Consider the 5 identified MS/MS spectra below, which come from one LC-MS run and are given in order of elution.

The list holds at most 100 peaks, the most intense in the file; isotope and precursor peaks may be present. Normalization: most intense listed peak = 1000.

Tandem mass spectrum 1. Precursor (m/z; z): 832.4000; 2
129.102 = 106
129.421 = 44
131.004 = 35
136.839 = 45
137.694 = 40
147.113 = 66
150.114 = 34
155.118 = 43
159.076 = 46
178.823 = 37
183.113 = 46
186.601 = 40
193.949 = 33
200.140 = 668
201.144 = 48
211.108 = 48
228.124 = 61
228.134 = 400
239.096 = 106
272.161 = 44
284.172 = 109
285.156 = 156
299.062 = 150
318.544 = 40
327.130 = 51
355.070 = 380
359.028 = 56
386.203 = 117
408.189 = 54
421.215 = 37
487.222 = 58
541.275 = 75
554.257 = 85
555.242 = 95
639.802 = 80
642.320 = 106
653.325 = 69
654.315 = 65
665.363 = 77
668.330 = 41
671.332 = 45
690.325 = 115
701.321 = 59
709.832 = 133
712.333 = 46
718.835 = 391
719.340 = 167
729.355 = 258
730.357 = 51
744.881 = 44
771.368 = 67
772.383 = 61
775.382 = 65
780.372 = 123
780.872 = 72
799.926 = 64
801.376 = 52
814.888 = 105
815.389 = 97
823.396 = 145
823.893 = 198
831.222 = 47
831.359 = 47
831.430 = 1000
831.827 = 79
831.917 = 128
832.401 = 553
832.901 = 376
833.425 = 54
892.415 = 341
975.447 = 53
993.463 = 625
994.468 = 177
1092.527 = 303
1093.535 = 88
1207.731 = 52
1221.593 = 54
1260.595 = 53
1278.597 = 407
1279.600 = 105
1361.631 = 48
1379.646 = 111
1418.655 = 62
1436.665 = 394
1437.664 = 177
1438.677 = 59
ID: NLGTGEVTYSTQEHK
Confidence: 0.99
Alternatives: -
Theoretical neutral mass: 1662.7849 Da | Measured neutral mass: 1662.785 Da | Order not shown by the fragments: G5-E6, Q12-E13
Fragment assignments:
y(1)-H2O: 129.102
y(1): 147.113
int(GT): 159.076
a(2): 200.140
a(2) M+1: 201.144
b(2)-NH3: 211.108
b(2): 228.134
int(LGT): 272.161
y(2): 284.172
b(3): 285.156
b(4): 386.203
y(4): 541.275
b(6)-H2O: 554.257
b(6)-NH3: 555.242
y(11)^2: 639.802
y(5): 642.320
b(7)-H2O: 653.325
b(7)-NH3: 654.315
b(7): 671.332
y(12)^2: 690.325
y(13)-H2O^2: 709.832
y(6)-NH3: 712.333
y(13)^2: 718.835
y(13)^2 M+1: 719.340
y(6): 729.355
y(6) M+1: 730.357
b(8): 772.383
y(14)^2: 775.382
prec-H2O^2: 823.396
prec-NH3^2: 823.893
prec^2: 832.401
prec^2 M+1: 832.901
y(7): 892.415
y(8)-H2O: 975.447
y(8): 993.463
y(8) M+1: 994.468
y(9): 1092.527
y(9) M+1: 1093.535
y(11)-H2O: 1260.595
y(11): 1278.597
y(11) M+1: 1279.600
y(12)-H2O: 1361.631
y(12): 1379.646
y(13)-H2O: 1418.655
y(13): 1436.665
y(13) M+1: 1437.664
y(13) M+2: 1438.677

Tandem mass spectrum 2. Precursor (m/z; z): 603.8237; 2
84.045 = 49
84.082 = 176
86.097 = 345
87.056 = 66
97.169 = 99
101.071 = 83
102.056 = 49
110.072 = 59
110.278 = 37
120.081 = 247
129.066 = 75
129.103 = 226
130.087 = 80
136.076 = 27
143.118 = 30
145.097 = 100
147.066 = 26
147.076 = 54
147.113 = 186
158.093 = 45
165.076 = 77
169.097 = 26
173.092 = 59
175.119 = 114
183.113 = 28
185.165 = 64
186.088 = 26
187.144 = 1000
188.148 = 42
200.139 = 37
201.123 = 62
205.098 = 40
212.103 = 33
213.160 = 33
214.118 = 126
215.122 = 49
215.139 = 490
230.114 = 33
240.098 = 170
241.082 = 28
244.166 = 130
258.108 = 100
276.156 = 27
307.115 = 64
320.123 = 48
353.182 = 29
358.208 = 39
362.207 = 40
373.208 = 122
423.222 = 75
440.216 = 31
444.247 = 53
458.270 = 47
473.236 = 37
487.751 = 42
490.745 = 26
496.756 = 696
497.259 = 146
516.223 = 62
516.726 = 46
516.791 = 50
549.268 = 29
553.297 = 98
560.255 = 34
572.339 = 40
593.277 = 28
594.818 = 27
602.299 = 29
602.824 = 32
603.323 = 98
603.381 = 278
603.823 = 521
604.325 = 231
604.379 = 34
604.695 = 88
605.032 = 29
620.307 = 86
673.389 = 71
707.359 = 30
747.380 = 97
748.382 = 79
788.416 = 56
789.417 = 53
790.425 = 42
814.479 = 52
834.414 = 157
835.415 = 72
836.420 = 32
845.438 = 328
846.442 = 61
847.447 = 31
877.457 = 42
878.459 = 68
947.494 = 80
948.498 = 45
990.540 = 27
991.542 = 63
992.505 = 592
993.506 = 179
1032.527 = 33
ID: TLFGDTKAPEK
Confidence: 0.99
Alternatives: -
Theoretical neutral mass: 1205.6292 Da | Measured neutral mass: 1205.633 Da | Order not shown by the fragments: none
Fragment assignments:
Imm-E-H2O: 84.045
Imm-K-NH3: 84.082
Imm-L/I: 86.097
Imm-E: 102.056
Imm-F: 120.081
y(1)-H2O: 129.103
y(1)-NH3: 130.087
y(1): 147.113
int(AP): 169.097
a(2): 187.144
a(2) M+1: 188.148
int(KA): 200.139
int(FG): 205.098
b(2): 215.139
y(2): 276.156
int(FGD): 320.123
b(3): 362.207
y(3): 373.208
y(8)^2: 423.222
y(4): 444.247
y(9)-H2O^2: 487.751
y(9)^2: 496.756
y(9)^2 M+1: 497.259
y(10)^2: 553.297
y(5): 572.339
prec-H2O^2: 594.818
prec^2: 603.823
prec^2 M+1: 604.325
y(6): 673.389
y(7): 788.416
y(7) M+1: 789.417
y(7) M+2: 790.425
y(8): 845.438
y(8) M+1: 846.442
y(8) M+2: 847.447
y(9): 992.505
y(9) M+1: 993.506

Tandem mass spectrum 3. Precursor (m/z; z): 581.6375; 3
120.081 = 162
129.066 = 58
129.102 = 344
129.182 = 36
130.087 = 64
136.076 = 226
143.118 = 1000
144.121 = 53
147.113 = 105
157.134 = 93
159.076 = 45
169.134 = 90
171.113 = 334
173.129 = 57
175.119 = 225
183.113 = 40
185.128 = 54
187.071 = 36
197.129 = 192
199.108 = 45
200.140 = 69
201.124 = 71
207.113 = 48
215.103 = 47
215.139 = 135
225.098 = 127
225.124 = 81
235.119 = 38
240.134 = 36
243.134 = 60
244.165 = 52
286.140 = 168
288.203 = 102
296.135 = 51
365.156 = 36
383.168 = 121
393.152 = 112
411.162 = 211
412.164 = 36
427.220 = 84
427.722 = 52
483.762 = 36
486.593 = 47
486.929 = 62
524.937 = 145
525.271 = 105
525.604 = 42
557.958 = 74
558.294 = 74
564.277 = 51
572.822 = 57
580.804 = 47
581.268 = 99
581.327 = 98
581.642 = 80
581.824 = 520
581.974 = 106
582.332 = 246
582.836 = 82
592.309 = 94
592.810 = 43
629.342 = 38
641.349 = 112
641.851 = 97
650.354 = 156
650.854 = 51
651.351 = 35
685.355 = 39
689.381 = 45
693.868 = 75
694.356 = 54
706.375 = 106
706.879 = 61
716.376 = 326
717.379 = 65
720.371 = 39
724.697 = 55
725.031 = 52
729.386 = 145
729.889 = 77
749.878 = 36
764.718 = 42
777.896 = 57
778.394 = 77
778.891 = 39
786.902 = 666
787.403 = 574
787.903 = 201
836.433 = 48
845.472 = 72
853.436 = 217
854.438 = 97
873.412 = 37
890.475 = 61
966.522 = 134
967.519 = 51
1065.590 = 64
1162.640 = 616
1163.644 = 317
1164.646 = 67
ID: AVDASHPVIHSC[Nethylmaleimide]IIR
Confidence: 0.99
Alternatives: -
Theoretical neutral mass: 1741.8934 Da | Measured neutral mass: 1741.891 Da | Order not shown by the fragments: C12-I13
Fragment assignments:
a(2): 143.118
a(2) M+1: 144.121
int(AS): 159.076
int(PV-CO): 169.134
b(2): 171.113
y(1): 175.119
int(DA): 187.071
int(PV): 197.129
int(VD): 215.103
int(SH): 225.098
int(HP): 235.119
b(3): 286.140
y(2): 288.203
int(ASH): 296.135
int(DASH): 411.162
int(DASH) M+1: 412.164
y(6)^2: 427.220
y(6)^2 M+1: 427.722
y(7)^2: 483.762
y(12)^3: 486.593
y(12)^3 M+1: 486.929
y(13)^3: 524.937
y(13)^3 M+1: 525.271
y(13)^3 M+2: 525.604
y(14)^3: 557.958
y(14)^3 M+1: 558.294
y(9)-H2O^2: 572.822
prec^3: 581.642
prec^3 M+1: 581.974
y(4): 629.342
y(10)-H2O^2: 641.349
y(10)-H2O^2 M+1: 641.851
y(10)^2: 650.354
y(10)^2 M+1: 650.854
y(10)^2 M+2: 651.351
y(11)-NH3^2: 685.355
y(11)^2: 693.868
y(5): 716.376
y(5) M+1: 717.379
y(12)^2: 729.386
y(12)^2 M+1: 729.889
y(13)-H2O^2: 777.896
y(13)-NH3^2: 778.394
y(13)-NH3^2 M+1: 778.891
y(13)^2: 786.902
y(13)^2 M+1: 787.403
y(13)^2 M+2: 787.903
y(14)^2: 836.433
y(6): 853.436
y(6) M+1: 854.438
b(9): 890.475
y(7): 966.522
y(7) M+1: 967.519
y(8): 1065.590
y(9): 1162.640
y(9) M+1: 1163.644
y(9) M+2: 1164.646

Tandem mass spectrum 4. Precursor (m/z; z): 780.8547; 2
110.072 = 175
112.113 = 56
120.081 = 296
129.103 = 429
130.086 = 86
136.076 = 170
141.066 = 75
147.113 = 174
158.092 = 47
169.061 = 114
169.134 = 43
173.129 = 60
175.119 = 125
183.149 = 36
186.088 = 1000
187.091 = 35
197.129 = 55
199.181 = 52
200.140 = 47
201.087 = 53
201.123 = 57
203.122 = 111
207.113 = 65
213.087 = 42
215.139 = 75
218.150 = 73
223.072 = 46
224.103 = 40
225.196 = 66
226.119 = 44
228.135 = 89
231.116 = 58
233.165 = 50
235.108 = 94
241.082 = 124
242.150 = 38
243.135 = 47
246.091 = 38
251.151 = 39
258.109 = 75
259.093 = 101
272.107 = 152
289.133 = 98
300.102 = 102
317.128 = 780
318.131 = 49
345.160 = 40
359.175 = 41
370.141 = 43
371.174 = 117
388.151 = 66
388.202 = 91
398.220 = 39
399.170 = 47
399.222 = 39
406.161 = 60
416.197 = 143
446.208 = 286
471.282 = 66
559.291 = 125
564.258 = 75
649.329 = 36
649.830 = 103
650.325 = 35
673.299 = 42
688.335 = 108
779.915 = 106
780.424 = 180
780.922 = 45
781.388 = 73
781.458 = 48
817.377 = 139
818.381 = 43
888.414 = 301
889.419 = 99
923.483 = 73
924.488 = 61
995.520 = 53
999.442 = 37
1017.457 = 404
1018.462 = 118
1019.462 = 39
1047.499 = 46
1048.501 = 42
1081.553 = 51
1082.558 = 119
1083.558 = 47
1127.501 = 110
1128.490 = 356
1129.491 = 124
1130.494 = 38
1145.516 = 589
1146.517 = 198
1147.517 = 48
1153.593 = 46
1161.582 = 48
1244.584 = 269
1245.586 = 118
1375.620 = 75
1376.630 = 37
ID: ANMVQEAEEIC[Nethylmaleimide]AK
Confidence: 0.99
Alternatives: -
Theoretical neutral mass: 1559.6960 Da | Measured neutral mass: 1559.695 Da | Order not shown by the fragments: A1-N2
Fragment assignments:
y(1)-H2O: 129.103
y(1)-NH3: 130.086
y(1): 147.113
a(2): 158.092
b(2)-NH3: 169.061
b(2): 186.088
b(2) M+1: 187.091
y(2)-H2O: 200.140
int(EA): 201.087
y(2)-NH3: 201.123
int(MV-CO): 203.122
int(EI-CO): 215.139
y(2): 218.150
int(VQ): 228.135
int(MV): 231.116
int(EE-H2O): 241.082
int(EI): 243.135
int(NM): 246.091
int(QE): 258.109
int(EE): 259.093
a(3): 289.133
b(3)-NH3: 300.102
b(3): 317.128
b(3) M+1: 318.131
int(NMV): 345.160
int(MVQ): 359.175
a(4): 388.202
b(4)-NH3: 399.170
b(4): 416.197
y(3): 446.208
y(4): 559.291
y(9)-H2O^2: 564.258
b(6): 673.299
y(5): 688.335
y(6): 817.377
y(6) M+1: 818.381
y(7): 888.414
y(7) M+1: 889.419
y(8)-H2O: 999.442
y(8): 1017.457
y(8) M+1: 1018.462
y(8) M+2: 1019.462
y(9)-H2O: 1127.501
y(9)-NH3: 1128.490
y(9)-NH3 M+1: 1129.491
y(9)-NH3 M+2: 1130.494
y(9): 1145.516
y(9) M+1: 1146.517
y(9) M+2: 1147.517
y(10): 1244.584
y(10) M+1: 1245.586
y(11): 1375.620
y(11) M+1: 1376.630

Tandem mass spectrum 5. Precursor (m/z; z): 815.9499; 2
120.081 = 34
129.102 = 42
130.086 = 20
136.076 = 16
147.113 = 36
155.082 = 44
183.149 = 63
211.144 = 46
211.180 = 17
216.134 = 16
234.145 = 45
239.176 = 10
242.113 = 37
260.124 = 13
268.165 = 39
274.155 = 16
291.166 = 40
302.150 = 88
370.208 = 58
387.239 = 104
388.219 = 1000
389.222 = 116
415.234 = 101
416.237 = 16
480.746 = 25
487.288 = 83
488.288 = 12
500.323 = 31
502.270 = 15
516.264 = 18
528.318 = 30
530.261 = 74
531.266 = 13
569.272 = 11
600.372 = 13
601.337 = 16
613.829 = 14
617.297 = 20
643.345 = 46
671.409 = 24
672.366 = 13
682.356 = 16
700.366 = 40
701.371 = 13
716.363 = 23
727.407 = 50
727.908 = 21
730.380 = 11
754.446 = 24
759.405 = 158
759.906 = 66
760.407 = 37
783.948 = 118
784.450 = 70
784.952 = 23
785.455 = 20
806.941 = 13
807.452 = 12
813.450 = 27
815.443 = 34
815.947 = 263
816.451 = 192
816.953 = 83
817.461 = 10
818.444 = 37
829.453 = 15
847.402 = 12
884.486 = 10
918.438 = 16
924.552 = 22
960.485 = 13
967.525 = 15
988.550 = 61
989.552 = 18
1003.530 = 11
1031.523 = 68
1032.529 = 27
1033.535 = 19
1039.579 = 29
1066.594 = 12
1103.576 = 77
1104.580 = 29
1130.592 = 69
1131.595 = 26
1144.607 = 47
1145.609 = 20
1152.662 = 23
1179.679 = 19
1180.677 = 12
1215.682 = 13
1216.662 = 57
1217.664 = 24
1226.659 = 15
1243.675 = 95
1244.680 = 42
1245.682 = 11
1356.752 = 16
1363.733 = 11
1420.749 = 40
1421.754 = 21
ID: LPGFLDGIM[Oxidation]ALVPGSK
Confidence: 0.99
Alternatives: -
Theoretical neutral mass: 1629.8800 Da | Measured neutral mass: 1629.885 Da | Order not shown by the fragments: none
Fragment assignments:
Imm-F: 120.081
y(1)-H2O: 129.102
y(1)-NH3: 130.086
y(1): 147.113
int(PG): 155.082
a(2): 183.149
b(2): 211.144
y(2)-H2O: 216.134
y(2): 234.145
int(PGS): 242.113
b(3): 268.165
y(3): 291.166
int(PGF): 302.150
y(4)-H2O: 370.208
a(4): 387.239
y(4): 388.219
y(4) M+1: 389.222
b(4): 415.234
b(4) M+1: 416.237
y(5): 487.288
y(5) M+1: 488.288
a(5): 500.323
b(5): 528.318
int(PGFLD): 530.261
int(PGFLD) M+1: 531.266
y(6): 600.372
b(6): 643.345
y(7): 671.409
b(7): 700.366
b(7) M+1: 701.371
y(15)-CH4SO^2: 727.407
y(15)-CH4SO^2 M+1: 727.908
y(8)-CH4SO: 754.446
y(15)^2: 759.405
y(15)^2 M+1: 759.906
y(15)^2 M+2: 760.407
prec-CH4SO^2: 783.948
prec-CH4SO^2 M+1: 784.450
prec-CH4SO^2 M+2: 784.952
a(8): 785.455
prec-H2O^2: 806.941
b(8): 813.450
prec^2: 815.947
prec^2 M+1: 816.451
prec^2 M+2: 816.953
prec^2 M+3: 817.461
y(8): 818.444
y(10)-CH4SO: 924.552
b(9): 960.485
b(10)-CH4SO: 967.525
y(10): 988.550
y(10) M+1: 989.552
a(10): 1003.530
b(10): 1031.523
b(10) M+1: 1032.529
b(10) M+2: 1033.535
y(11)-CH4SO: 1039.579
y(11): 1103.576
y(11) M+1: 1104.580
b(11): 1144.607
b(11) M+1: 1145.609
y(12)-CH4SO: 1152.662
b(12)-CH4SO: 1179.679
b(12)-CH4SO M+1: 1180.677
a(12): 1215.682
y(12): 1216.662
y(12) M+1: 1217.664
b(12): 1243.675
b(12) M+1: 1244.680
b(12) M+2: 1245.682
y(14)-CH4SO: 1356.752
y(13): 1363.733
y(14): 1420.749
y(14) M+1: 1421.754

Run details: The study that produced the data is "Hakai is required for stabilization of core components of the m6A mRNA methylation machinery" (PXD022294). Derived from Drosophila melanogaster. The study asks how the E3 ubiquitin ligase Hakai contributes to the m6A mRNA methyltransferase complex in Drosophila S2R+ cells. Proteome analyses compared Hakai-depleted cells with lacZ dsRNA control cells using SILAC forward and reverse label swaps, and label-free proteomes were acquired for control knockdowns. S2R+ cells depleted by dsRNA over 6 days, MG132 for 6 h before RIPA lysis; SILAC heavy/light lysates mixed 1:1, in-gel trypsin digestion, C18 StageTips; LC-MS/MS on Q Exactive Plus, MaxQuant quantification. Conditions of this sample: strain: S2R+; material: cells; genotype: control knockdown (lacZ dsRNA). Digestion: trypsin. Instrument: Q Exactive Plus, HCD.